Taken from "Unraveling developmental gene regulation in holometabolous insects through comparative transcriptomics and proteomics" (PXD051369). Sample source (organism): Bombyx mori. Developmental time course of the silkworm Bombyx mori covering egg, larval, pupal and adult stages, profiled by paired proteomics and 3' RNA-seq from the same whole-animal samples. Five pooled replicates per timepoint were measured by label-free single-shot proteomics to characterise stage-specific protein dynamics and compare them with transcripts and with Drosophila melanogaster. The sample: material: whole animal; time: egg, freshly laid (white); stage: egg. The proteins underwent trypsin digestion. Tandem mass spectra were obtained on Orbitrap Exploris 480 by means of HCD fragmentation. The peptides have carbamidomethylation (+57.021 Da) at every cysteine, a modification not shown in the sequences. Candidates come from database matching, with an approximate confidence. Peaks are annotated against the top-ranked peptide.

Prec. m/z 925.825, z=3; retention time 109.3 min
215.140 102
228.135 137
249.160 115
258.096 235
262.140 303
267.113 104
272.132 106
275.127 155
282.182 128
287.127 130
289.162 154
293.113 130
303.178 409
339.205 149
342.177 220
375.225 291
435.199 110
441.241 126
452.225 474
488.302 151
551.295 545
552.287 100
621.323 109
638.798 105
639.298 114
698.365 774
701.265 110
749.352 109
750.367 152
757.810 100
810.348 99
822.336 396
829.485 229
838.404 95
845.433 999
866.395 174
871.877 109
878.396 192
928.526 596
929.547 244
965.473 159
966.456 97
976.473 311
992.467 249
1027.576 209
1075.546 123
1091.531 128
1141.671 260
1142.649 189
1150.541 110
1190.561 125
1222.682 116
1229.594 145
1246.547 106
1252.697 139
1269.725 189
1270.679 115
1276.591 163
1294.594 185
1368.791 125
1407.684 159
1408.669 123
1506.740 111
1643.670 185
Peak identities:
mz,ion
262.140,y2
375.225,y3
1141.671,y10
829.485,y7
342.177,int(VQN)
1269.725,y11
1294.594,b12
1276.591,b12-H2O
965.473,b8
1407.684,b13
750.367,b6
488.302,y4
1252.697,y11-NH3
441.241,b4-NH3
1368.791,y12
639.298,b12-NH3^2
1506.740,b14
1150.541,b10
621.323,b5
638.798,b12-H2O^2
Best candidate: KSLEYESQGQGSIVQNVVNNLIIDK
P(correct): 99%
Not ruled out: none
Mods: none; Chemical formula: C120H199N33O42; Theoretical neutral mass: 2774.4450 Da; Intensity explained: 26%; Bonds covered: 12 of 24; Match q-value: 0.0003; Residues whose order the peaks leave open: K1-Y5, S7-Q8, G9-Q10, G11-S12, N16-V18, N19-L21, D24-K25